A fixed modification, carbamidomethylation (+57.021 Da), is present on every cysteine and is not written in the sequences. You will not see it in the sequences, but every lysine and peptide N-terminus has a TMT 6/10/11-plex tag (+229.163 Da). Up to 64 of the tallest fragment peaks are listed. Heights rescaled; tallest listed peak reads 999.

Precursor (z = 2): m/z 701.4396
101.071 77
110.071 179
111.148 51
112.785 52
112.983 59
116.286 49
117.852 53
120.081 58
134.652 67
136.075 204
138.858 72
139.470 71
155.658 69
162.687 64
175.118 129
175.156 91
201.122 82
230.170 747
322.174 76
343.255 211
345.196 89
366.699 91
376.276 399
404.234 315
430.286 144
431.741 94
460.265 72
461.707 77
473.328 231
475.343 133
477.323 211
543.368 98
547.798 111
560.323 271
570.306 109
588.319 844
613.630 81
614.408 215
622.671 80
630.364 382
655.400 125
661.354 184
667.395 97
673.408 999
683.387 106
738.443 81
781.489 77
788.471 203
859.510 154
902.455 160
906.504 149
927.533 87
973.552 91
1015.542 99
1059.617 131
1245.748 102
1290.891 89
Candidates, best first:
  ISLAPTDVK (prob. 99%)
Modified residues: only the fixed ones
Calculated monoisotopic mass: 1400.8645 Da
Precursor error: +0.1 ppm
Stretches of unproven order: P5-D7
Fragment matches:
673.41,y4-18
230.17,intact tag
376.28,y1
614.41,b4
343.26,b1
788.47,y5
859.51,y6
430.29,b2
475.34,y2
1059.62,y8
543.37,b3
927.53,b7

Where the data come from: Taxonomy: Felis catus. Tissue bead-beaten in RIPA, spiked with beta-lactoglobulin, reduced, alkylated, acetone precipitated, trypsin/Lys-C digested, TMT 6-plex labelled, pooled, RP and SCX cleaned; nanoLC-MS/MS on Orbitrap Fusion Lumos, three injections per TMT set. The protein sample was treated with trypsin for digestion. Which instrument? Orbitrap Fusion Lumos.